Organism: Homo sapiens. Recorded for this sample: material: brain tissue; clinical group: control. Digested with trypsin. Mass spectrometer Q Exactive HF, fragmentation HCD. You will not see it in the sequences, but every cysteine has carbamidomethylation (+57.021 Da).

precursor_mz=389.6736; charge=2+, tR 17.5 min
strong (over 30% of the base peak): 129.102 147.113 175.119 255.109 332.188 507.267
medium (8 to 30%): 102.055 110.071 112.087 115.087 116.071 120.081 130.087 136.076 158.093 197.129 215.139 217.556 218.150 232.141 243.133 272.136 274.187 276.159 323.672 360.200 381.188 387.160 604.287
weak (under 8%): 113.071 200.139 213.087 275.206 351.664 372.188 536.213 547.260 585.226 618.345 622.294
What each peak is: 147.11: y1, 536.21: y5, 243.13: b2, 129.10: y1-H2O, 130.09: y1-NH3, 102.06: a1, 215.14: a2
Best match: ELGGCDK
Confidence: 0.80
Precursor neutral mass: 777.333 Da